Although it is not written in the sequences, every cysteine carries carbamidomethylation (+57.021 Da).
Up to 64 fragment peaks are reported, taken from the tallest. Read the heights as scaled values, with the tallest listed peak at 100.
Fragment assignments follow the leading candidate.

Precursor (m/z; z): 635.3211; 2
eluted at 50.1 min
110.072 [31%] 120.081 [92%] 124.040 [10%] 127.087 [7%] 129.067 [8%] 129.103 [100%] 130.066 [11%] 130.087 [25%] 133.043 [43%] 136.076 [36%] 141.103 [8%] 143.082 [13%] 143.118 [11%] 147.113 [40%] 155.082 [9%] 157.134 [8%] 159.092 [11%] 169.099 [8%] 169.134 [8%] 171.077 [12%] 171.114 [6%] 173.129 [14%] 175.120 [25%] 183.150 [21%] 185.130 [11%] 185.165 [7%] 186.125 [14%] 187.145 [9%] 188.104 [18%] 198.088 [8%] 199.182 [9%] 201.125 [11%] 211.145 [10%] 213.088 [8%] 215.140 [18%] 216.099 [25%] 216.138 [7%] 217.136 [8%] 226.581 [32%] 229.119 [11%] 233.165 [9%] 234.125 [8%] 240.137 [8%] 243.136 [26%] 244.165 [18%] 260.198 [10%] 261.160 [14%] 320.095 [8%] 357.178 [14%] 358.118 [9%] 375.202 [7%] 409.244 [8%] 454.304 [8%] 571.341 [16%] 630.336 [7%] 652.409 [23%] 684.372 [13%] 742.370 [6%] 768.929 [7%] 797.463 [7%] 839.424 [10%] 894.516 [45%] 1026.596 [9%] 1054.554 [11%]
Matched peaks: 147.113: y1; 260.198: y2; 684.372: y5; 797.463: y6; 894.516: y7; 1054.554: y8; 216.099: b2; 129.103: y1-H2O; 130.087: y1-NH3; 198.088: b2-H2O; 358.118: b3-H2O; 188.104: a2; 120.081: Imm-F; 133.043: Imm-C(cam); 136.076: Imm-Y
Candidate sequences:
  NTCPLYNFLK, probability 0.99
Modifications: only the fixed ones
Elemental formula: C58H88N14O16S
Calculated monoisotopic mass: 1268.6223 Da
Mass error: +4.2 ppm
Share of listed intensity explained: 45%
Backbone bonds with an ion: 6 of 9
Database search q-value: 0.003
Residues the ladder does not order: N1-T2, Y6-F8

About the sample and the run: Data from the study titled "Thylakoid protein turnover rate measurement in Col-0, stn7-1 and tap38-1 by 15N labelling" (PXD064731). The specimen is from Arabidopsis thaliana. Sample conditions: strain: Col-0; genotype: wild type; treatment: 15N metabolic labelling. Peptides were produced with trypsin as the protease. The instrument was Orbitrap Exploris 240, and the fragmentation method was HCD.